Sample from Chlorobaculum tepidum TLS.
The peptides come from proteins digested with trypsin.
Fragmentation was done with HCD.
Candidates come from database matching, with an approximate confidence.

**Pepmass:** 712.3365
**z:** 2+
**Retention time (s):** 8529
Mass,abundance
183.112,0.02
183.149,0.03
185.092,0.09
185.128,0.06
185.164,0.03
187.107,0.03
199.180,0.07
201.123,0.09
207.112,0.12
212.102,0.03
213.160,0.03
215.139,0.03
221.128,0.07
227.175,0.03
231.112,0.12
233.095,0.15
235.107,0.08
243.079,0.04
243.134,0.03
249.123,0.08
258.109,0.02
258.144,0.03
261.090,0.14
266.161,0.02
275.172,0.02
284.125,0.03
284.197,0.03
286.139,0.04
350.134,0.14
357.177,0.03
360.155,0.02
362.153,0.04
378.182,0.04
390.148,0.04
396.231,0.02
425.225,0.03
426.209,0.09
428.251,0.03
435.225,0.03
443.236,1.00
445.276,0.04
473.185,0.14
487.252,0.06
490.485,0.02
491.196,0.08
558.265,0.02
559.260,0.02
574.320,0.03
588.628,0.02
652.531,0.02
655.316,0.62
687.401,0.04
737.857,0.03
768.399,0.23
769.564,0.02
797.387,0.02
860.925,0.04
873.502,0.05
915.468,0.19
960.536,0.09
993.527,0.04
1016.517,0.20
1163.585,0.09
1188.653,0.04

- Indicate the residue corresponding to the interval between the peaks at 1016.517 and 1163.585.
  It works out to 147.068, which fits phenylalanine (F) (residue mass 147.068).

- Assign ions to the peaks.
  212.102: internal PN; 221.128: internal FT-CO; 231.112: internal FT-H2O; 233.095: a2; 243.079: b2-H2O; 249.123: internal FT; 261.090: b2; 390.148: b3-H2O; 425.225: y4-H2O; 426.209: y4-NH3; 443.236: y4; 491.196: b4-H2O; 558.265: y5; 655.316: y6; 768.399: y7; 915.468: y8; 1016.517: y9; 1163.585: y10

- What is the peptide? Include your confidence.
  1) EMFTFLPDPNGR [confident, 99%]
Likely interfering peptide: YADLSSVIEQAVK (2+, m/z 711.88): 235.107: b2; 350.134: b3; 445.276: y4; 574.320: y5; 687.401: y6; 873.502: y8; 960.536: y9; 1188.653: y11